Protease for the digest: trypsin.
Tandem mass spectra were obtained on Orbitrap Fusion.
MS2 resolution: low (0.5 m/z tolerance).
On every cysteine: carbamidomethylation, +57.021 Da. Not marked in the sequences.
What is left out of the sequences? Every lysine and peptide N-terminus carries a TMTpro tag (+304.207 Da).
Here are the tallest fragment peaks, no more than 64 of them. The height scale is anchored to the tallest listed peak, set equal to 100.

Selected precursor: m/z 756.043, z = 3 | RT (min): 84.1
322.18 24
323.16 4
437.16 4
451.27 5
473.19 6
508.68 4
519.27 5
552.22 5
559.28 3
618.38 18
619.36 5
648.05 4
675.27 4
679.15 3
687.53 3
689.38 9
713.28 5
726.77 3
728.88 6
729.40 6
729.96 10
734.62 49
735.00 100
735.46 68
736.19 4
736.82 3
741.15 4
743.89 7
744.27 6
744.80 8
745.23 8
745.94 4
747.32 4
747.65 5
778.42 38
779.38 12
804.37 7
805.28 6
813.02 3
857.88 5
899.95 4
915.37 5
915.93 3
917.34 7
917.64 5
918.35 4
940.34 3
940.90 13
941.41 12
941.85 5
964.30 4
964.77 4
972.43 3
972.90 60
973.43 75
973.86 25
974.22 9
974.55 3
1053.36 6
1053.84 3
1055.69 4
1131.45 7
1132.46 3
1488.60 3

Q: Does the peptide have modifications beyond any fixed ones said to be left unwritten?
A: Yes. What should be reported: oxidation on M6.

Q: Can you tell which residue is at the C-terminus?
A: Arginine, R.

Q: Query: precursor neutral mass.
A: Neutral mass = 3 × (m/z − 1.00728) = 2265.107 Da.

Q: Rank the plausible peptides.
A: TIVCPM[+15.9949]IDVIDHDDFR - confident, 99%

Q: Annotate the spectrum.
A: 322.18 is y2; 437.16 is y3; 508.68 is y8^2+; 519.27 is b2; 552.22 is y4; 618.38 is b3; 619.36 is b3 isotope; 689.38 is y5; 745.23 is y12^2+; 778.42 is b4; 779.38 is b4 isotope; 804.37 is y6; 857.88 is b12^2+; 915.37 is b13^2+; 917.34 is y7; 973.43 is b14^2+; 1131.45 is y9; 1132.46 is y9 isotope; 1488.60 is y12

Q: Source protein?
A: Polypeptide N-acetylgalactosaminyltransferase (GALNT10, F7BKN0), residues 260 to 275; it is shared, with other genes numbering 1.